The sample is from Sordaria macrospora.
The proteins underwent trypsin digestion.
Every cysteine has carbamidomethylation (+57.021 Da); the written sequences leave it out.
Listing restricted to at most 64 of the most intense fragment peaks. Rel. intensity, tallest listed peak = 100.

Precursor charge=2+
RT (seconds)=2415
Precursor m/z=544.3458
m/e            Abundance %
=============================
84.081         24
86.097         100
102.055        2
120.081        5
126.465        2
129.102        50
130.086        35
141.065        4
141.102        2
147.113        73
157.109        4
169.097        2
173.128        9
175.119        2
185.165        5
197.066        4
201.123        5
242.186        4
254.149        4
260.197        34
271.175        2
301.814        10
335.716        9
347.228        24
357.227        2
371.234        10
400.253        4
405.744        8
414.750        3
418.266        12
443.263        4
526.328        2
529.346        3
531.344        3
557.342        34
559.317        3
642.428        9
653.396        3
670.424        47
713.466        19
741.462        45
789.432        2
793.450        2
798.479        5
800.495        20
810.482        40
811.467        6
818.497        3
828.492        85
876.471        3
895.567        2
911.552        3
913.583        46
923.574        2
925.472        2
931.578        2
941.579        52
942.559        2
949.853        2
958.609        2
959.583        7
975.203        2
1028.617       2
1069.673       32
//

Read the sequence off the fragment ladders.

Precursor m/z 544.3458 at 2+ works out to 1086.677 Da neutral mass.

y fragments, read from the C-terminus, starting with one water and one proton (19.018):
y1 147.113: +128.095 = K
y2 260.197: +113.084 = L/I
y3 347.228: +87.031 = S
y4 418.266: +71.038 = A
y5 531.344: +113.078 = L/I
y? 818.497: +287.153 = perhaps M + R (order unknown)
y? 931.578: +113.081 = L/I
Beyond the last y ion, up to the whole peptide (MH+): 156.11 = R

b-ion ladder, read starting at the N-terminus, from a single proton (1.007):
b? 357.227: +356.220 = residues not identified by this step
b? 557.342: +200.115 = perhaps L/I + S, or T + V (order unknown)
b? 670.424: +113.082 = L/I
b? 741.462: +71.038 = A
b? 828.492: +87.030 = S
b? 941.579: +113.087 = L/I
The whole peptide (MH+ - H2O) lies 128.09 above the last b ion, matching K

The complement of y 818.497 lies 87.03 from b 357.227: S

So far the sequence reads RLS(200.115 Da)LASLK, with masses in place of the unread parts. Read L as L or I.

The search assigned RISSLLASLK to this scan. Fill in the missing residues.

SL accounts for the 200.115 gap (calc. 200.116).
The peptide's calculated mass is 1086.676 Da.

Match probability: 99%
Annotation: 147.113 = y1, 260.197 = y2, 347.228 = y3, 418.266 = y4, 531.344 = y5, 818.497 = y8, 931.578 = y9, 357.227 = b3, 557.342 = b5, 670.424 = b6, 335.716 = b6^2, 741.462 = b7, 371.234 = b7^2, 828.492 = b8, 414.750 = b8^2, 941.579 = b9, 129.102 = y1-18, 130.086 = y1-17, 242.186 = y2-18, 400.253 = y4-18, 653.396 = b6-17, 810.482 = b8-18, 811.467 = b8-17, 405.744 = b8-18^2, 923.574 = b9-18, 529.346 = a5, 642.428 = a6, 713.466 = a7, 800.495 = a8, 913.583 = a9, 173.128 = internal IS-28, 201.123 = internal IS, 84.081 = imm(K-17), 86.097 = imm(L/I)